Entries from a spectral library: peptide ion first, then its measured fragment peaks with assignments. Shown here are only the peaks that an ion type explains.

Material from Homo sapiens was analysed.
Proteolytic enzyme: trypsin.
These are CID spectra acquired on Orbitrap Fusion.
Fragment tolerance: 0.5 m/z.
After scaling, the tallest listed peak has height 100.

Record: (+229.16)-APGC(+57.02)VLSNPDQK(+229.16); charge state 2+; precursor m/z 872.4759
273.2: I = 7 (a(1))
301.2: I = 22 (b(1))
376.2: I = 9 (y(1))
486.3: I = 9 (y(2)-H2O)
487.2: I = 21 (y(2)-NH3)
504.3: I = 81 (y(2))
505.4: I = 4 (y(2) isotope)
615.3: I = 7 (b(4))
619.3: I = 4 (y(3))
686.3: I = 4 (a(5))
714.4: I = 14 (b(5))
716.4: I = 58 (y(4))
717.3: I = 6 (y(4) isotope)
722.3: I = 43 (y(11)²⁺)
827.3: I = 22 (b(6))
830.4: I = 16 (y(5))
863.6: I = 11 (precursor-H2O²⁺)
914.5: I = 13 (b(7))
917.4: I = 31 (y(6))
1010.4: I = 6 (b(8)-H2O)
1028.5: I = 35 (b(8))
1029.4: I = 4 (b(8) isotope)
1030.5: I = 24 (y(7))
1129.6: I = 10 (y(8))
1240.5: I = 100 (b(10))
1241.6: I = 13 (b(10) isotope)
1289.6: I = 5 (y(9))
1368.7: I = 8 (b(11))
1443.7: I = 90 (y(11))
1444.6: I = 15 (y(11) isotope)
Posterior probability: 99%

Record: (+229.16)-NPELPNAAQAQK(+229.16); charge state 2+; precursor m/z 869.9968
344.1: I = 29 (b(1))
376.3: I = 8 (y(1))
504.3: I = 8 (y(2))
542.3: I = 4 (a(3))
570.2: I = 40 (b(3))
575.3: I = 13 (y(3))
655.3: I = 11 (a(4))
683.3: I = 63 (b(4))
684.4: I = 5 (b(4) isotope)
698.2: I = 8 (y(11)²⁺)
703.3: I = 10 (y(4))
774.5: I = 11 (y(5))
845.5: I = 7 (y(6))
846.6: I = 5 (y(6) isotope)
894.4: I = 5 (b(6))
959.5: I = 7 (y(7))
965.5: I = 6 (b(7))
1036.5: I = 7 (b(8))
1056.5: I = 100 (y(8))
1057.6: I = 13 (y(8) isotope)
1164.6: I = 10 (b(9))
1169.6: I = 26 (y(9))
1235.6: I = 8 (b(10))
1363.7: I = 8 (b(11))
1395.7: I = 72 (y(11))
1396.7: I = 13 (y(11) isotope)
Posterior probability: 99%

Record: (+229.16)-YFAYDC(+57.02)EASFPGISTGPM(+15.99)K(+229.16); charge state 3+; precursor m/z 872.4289
376.2: I = 6 (y(1))
433.1: I = 5 (y(6)²⁺)
557.8: I = 6 (y(9)-H2O²⁺)
566.8: I = 100 (y(9)²⁺)
589.8: I = 14 (b(7)²⁺)
620.3: I = 37 (y(3))
625.2: I = 16 (b(8)²⁺)
640.3: I = 19 (y(10)²⁺)
659.8: I = 38 (b(9)-H2O²⁺)
677.3: I = 50 (y(4))
678.3: I = 7 (y(4) isotope)
719.5: I = 7 (y(12)²⁺)
733.2: I = 61 (b(10)-H2O²⁺)
778.4: I = 18 (y(5))
779.3: I = 6 (y(5) isotope)
819.4: I = 7 (b(12)²⁺)
847.4: I = 6 (y(6)-H2O)
865.4: I = 17 (y(6))
866.3: I = 8 (y(6) isotope)
875.8: I = 46 (b(13)²⁺)
889.4: I = 11 (b(5))
919.4: I = 18 (b(14)²⁺)
960.9: I = 46 (b(15)-H2O²⁺)
969.8: I = 7 (b(15)²⁺)
989.4: I = 42 (b(16)-H2O²⁺)
998.7: I = 14 (b(16)²⁺)
1132.6: I = 91 (y(9))
1133.6: I = 19 (y(9) isotope)
1178.5: I = 13 (b(7))
1249.6: I = 8 (b(8))
1318.5: I = 31 (b(9)-H2O)
1319.5: I = 10 (b(9)-H2O isotope)
1336.5: I = 8 (b(9))
1483.6: I = 83 (b(10))
1484.6: I = 32 (b(10) isotope)
Posterior probability: 90%